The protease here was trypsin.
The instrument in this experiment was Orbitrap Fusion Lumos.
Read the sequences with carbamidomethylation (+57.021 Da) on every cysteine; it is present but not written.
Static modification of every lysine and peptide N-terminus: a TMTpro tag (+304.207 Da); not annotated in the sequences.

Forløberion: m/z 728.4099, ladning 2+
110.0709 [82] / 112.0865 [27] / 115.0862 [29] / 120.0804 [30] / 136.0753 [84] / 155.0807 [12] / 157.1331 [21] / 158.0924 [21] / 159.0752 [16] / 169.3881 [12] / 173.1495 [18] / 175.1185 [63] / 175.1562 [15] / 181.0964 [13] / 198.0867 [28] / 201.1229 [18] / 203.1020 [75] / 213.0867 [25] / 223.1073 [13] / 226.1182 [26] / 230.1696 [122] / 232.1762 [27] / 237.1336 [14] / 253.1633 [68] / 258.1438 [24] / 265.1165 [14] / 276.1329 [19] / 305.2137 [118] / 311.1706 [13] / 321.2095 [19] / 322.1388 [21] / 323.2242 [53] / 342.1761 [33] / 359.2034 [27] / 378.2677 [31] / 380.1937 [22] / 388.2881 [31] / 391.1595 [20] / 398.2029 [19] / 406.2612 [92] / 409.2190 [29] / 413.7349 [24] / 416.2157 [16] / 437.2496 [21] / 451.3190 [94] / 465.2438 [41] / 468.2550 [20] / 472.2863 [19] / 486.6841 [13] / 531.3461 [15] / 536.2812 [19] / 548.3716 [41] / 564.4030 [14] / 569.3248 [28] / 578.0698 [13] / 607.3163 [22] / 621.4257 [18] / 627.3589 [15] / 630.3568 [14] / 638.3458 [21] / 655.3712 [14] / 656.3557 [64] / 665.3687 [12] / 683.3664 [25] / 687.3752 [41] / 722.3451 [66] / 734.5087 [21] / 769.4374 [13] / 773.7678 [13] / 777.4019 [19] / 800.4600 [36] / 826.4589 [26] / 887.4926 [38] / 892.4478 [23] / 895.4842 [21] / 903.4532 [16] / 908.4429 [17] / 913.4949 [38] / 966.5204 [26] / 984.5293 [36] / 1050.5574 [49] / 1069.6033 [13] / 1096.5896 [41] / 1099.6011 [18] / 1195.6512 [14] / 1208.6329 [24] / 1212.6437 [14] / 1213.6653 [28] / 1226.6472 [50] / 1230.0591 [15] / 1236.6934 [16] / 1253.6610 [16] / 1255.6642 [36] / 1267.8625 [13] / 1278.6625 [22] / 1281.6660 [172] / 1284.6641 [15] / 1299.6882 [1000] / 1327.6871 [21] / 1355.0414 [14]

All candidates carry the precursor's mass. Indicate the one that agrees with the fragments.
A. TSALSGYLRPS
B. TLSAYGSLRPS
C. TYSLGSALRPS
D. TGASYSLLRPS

C. Matched b and y fragment ions: 7 for A, 7 for B, 16 for C and 7 for D.

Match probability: 99%
Fragment matches: 112.0865 = immonium R-NH3, 136.0753 = immonium Y, 203.1020 = y2+, 258.1438 = internal SLG, 305.2137 = intact tag, 342.1761 = y3-NH3+, 359.2034 = y3+, 378.2677 = a1+, 406.2612 = b1+, 472.2863 = y4+, 569.3248 = b2+, 627.3589 = b9++, 630.3568 = y6+, 638.3458 = b3-H2O+, 656.3557 = b3+, 687.3752 = y7+, 769.4374 = b4+, 800.4600 = y8+, 826.4589 = b5+, 887.4926 = y9+, 895.4842 = b6-H2O+, 913.4949 = b6+, 966.5204 = b7-H2O+, 984.5293 = b7+, 1050.5574 = y10+, 1236.6934 = b9-NH3+